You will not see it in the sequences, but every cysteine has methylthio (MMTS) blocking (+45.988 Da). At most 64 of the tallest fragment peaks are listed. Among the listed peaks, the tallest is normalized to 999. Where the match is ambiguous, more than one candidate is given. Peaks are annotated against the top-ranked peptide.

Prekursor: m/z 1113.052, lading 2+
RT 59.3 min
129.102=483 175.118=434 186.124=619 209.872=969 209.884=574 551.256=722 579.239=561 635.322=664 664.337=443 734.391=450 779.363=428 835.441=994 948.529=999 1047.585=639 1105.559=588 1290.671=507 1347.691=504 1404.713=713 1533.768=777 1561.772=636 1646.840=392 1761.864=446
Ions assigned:
175.118: y1
635.322: y5
734.391: y6
835.441: y7
948.529: y8
1047.585: y9
1290.671: y11
1404.713: y12
1533.768: y13
1646.840: y14
1761.864: y15
579.239: b5
186.124: internal-GK
Assignment: YDGKDLENNEVITVQNAFR
Reliability: strong, 90%
Runners-up: none in contention
Modified residues: none
Elemental formula: C96H149N27O34
Backbone bonds with an ion: 11 of 18
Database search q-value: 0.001
Observed mass: 2224.089 Da
Order not shown by the fragments: Y1-K4, N9-E10, Q15-F18

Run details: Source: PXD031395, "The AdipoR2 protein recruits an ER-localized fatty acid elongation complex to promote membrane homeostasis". Organisms in this study: Caenorhabditis elegans and Homo sapiens. Recorded for this sample: material: whole worms; genotype: HA::PAQR-2 (endogenous tag); extract: anti-HA immunoprecipitate; method: Q Exactive HF, HCD. The proteins were cleaved with trypsin. Peptide fragmentation: HCD.